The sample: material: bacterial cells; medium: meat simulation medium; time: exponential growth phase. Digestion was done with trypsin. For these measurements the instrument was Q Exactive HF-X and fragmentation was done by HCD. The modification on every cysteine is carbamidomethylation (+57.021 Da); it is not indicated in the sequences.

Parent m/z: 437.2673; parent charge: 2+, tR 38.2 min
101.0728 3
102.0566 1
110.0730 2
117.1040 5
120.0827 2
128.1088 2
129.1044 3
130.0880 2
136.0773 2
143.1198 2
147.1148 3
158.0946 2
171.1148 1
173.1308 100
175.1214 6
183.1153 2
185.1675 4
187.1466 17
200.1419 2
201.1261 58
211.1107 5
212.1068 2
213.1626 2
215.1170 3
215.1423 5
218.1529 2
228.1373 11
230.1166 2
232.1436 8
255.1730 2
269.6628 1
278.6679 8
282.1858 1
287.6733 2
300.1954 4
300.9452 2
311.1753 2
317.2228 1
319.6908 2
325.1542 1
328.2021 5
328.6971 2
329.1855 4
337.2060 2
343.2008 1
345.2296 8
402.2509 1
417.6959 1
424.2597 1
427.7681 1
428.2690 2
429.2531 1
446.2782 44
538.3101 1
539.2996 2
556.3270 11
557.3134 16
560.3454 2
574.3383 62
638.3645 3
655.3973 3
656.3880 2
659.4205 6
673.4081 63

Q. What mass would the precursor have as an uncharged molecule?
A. Evaluating 2 × (m/z − 1.00728) gives 872.520 Da.

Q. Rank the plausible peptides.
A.
1. SLVQTIGR (prob. 0.99)

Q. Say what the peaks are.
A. Q immonium 101.0728 | int(IG-CO) 143.1198 | y1-NH3 158.0946 | int(IG) 171.1148 | a2 173.1308 | y1 175.1214 | b2-H2O 183.1153 | int(LV-CO) 185.1675 | int(TI-CO) 187.1466 | int(VQ-CO) 200.1419 | b2 201.1261 | int(QT-H2O) 212.1068 | int(LV) 213.1626 | y2-NH3 215.1170 | int(TI) 215.1423 | int(VQ) 228.1373 | int(QT) 230.1166 | y2 232.1436 | y5-H2O++ 278.6679 | b3-H2O 282.1858 | y5++ 287.6733 | b3 300.1954 | int(VQT-H2O) 311.1753 | y3-NH3 328.2021 | y6-NH3++ 328.6971 | int(VQT) 329.1855 | y6++ 337.2060 | int(QTI) 343.2008 | y3 345.2296 | y4-H2O 428.2690 | y4-NH3 429.2531 | y4 446.2782 | y5-H2O 556.3270 | y5-NH3 557.3134 | y5 574.3383 | y6-H2O 655.3973 | y6-NH3 656.3880 | y6 673.4081

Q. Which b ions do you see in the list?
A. b2 and b3.

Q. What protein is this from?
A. UvrABC system protein B (uvrB, A0A2R8A0T5, Carnobacterium divergens), residues 534 to 541; the same sequence is also encoded elsewhere (other genes: 1).

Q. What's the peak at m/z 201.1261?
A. m/z 201.1261 = b2; the first 2 residues (SL), charge 1+.

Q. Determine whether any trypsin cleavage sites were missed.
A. None were missed.